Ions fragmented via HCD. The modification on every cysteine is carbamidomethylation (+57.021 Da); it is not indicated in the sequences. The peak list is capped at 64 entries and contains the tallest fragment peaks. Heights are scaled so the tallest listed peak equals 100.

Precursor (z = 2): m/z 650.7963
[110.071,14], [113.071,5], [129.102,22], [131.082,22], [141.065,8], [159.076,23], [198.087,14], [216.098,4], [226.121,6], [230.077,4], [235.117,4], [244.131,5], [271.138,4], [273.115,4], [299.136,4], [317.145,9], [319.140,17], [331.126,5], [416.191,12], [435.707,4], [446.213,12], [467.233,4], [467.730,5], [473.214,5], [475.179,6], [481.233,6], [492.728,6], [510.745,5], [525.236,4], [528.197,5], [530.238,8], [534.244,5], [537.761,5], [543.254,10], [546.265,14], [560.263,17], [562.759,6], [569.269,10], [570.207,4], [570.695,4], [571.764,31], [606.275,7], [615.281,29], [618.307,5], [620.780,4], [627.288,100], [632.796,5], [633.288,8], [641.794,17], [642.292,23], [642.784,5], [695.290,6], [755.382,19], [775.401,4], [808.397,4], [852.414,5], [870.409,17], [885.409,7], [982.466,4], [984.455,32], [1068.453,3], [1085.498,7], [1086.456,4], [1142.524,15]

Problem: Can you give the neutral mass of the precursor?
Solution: Mass (neutral) 1299.578 Da, computed as (m/z − 1.00728) × 2.

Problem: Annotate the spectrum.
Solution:
319.140  y2 +HY
416.191  y3 +P
473.214  y4 +G
530.238  y5 +G
627.288  y6 +P
755.382  y7 +K
870.409  y8 +D
435.707  y8^2
984.455  y9 +N
492.728  y9^2
1085.498  y10 +T
543.254  y10^2
1142.524  y11 +G
571.764  y11^2
615.281  y12^2 +S
159.076  b2 +AS
216.098  b3 +G
317.145  b4 +T
885.409  b10
982.466  b11 +P
560.263  b12^2 +H
534.244  y10-H2O^2
562.759  y11-H2O^2
606.275  y12-H2O^2
141.065  b2-H2O
198.087  b3-H2O
299.136  b4-H2O
131.082  a2
641.794  precursor-H2O^2
642.292  precursor-NH3^2
230.077  int(ND)
235.117  int(PH)
244.131  int(DK)
331.126  int(TND)
446.213  int(PGGPH)
110.071  imm. H

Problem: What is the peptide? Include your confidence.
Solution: ASGTNDKPGGPHY
Match confidence: very high

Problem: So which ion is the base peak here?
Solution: m/z 627.288 is labelled y6, which refers to the last 6 residues (PGGPHY), charge 1+.

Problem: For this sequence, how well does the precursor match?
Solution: With a calculated m/z of 650.7995, the error comes to -4.9 ppm.